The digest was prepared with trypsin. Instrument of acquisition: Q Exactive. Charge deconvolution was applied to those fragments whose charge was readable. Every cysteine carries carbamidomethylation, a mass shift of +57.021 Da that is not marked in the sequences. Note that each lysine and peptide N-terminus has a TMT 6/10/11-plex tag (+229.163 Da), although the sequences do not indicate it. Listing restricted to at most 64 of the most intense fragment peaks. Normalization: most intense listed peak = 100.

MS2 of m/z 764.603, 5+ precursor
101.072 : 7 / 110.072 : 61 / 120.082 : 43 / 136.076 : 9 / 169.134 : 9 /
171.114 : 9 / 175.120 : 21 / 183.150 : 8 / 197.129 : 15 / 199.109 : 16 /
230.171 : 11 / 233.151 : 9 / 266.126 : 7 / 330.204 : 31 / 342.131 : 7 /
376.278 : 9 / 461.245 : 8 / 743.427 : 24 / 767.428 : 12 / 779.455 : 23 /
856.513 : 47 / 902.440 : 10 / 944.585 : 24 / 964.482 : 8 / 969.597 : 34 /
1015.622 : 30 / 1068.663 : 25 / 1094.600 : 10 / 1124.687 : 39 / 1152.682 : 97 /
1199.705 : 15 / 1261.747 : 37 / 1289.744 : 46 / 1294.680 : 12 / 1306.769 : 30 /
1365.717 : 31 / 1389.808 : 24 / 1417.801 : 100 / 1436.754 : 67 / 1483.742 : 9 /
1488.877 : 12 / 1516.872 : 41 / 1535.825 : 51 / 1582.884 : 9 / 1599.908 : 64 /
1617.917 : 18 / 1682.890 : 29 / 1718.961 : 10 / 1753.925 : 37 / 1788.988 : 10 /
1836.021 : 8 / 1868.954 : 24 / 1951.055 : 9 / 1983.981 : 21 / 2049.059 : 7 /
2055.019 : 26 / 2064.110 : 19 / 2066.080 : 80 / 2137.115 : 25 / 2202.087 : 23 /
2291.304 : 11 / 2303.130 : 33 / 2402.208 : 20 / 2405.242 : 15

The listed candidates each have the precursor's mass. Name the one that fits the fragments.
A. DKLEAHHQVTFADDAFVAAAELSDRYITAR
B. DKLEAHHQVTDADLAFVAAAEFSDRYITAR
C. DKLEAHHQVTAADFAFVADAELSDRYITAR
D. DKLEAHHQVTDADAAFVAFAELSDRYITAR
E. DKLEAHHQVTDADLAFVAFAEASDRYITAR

A
The number of matched b and y ions is 26 for A, 12 for B, 14 for C, 14 for D and 12 for E.

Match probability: 99%
Identified fragments: 101.072 = imm Q, 110.072 = imm H, 120.082 = imm F, 136.076 = imm Y, 171.114 = VA internal, 175.120 = y1, 230.171 = whole tag, 266.126 = HQ internal, 779.455 = y6, 944.585 = b4, 964.482 = y8-NH3, 1015.622 = b5, 1094.600 = y9, 1124.687 = a6, 1152.682 = b6, 1261.747 = a7, 1289.744 = b7, 1294.680 = y11, 1365.717 = y12, 1389.808 = a8, 1417.801 = b8, 1436.754 = y13, 1488.877 = a9, 1516.872 = b9, 1535.825 = y14, 1599.908 = b10-H2O, 1617.917 = b10, 1682.890 = y15, 1753.925 = y16, 1836.021 = b12, 1868.954 = y17, 1951.055 = b13, 1983.981 = y18, 2049.059 = b14-NH3, 2055.019 = y19, 2066.080 = b14, 2137.115 = b15, 2202.087 = y20, 2303.130 = y21, 2402.208 = y22